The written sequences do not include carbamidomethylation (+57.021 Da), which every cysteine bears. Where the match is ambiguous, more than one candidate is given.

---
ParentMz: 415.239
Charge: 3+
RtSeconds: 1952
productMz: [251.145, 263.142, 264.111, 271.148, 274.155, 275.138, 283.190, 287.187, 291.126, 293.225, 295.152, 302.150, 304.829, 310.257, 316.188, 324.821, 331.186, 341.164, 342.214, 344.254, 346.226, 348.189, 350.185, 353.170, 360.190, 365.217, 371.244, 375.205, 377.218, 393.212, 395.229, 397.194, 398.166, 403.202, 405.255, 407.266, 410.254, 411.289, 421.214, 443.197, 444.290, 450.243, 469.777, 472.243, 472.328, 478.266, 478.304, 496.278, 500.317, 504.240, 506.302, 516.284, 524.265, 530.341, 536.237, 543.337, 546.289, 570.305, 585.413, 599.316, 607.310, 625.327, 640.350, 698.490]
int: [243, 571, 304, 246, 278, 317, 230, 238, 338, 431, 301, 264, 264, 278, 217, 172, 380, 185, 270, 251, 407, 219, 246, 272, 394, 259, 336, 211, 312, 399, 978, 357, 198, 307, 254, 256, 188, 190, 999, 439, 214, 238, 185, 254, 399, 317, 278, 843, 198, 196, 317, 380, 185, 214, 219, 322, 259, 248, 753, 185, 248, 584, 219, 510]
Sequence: IKYTIETFTK
Estimated confidence: almost certain
Mods: none | Elemental formula: C59H94N12O17 | Share of listed intensity explained: 20% | Backbone bonds with an ion: 5 of 9 | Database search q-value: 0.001 | Protein's organism: Hordeum vulgare | Observed mass: 1242.695 Da
Peak assignments:
y3 395.229
y4 496.278
y5 625.327
b3 405.255
b4 506.302
y3-H2O 377.218
y4-H2O 478.266
y5-H2O 607.310
a4 478.304

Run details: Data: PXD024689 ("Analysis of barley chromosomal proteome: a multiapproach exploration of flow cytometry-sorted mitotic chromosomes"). The sample was taken from Hordeum vulgare. Conditions of this sample: strain: Morex. The protein sample was treated with trypsin for digestion. For these measurements the instrument was maXis.